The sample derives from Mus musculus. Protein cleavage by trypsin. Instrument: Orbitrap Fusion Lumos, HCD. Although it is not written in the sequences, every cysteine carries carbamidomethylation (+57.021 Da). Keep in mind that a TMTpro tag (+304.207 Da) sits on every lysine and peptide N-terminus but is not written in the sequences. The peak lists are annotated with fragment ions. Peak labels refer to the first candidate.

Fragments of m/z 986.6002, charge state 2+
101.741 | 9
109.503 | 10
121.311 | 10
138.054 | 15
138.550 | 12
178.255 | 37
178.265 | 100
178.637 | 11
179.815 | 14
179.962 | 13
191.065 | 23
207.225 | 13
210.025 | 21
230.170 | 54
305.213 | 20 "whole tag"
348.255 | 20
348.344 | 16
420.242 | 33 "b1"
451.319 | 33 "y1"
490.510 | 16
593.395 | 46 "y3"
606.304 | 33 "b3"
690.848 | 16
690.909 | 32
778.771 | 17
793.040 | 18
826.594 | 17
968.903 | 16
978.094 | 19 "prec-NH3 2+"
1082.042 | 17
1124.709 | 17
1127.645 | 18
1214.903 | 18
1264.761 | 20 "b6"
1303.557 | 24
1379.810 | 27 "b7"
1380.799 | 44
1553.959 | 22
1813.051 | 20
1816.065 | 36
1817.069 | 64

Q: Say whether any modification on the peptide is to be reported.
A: No reportable modification.

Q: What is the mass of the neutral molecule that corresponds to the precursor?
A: It is 1971.186 Da, since (m/z − 1.00728) × 2 gives that value.

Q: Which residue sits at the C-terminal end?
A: Lysine [K].

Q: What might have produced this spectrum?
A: DGEIKLDAAK
How sure: confident, 98%
Other contenders: none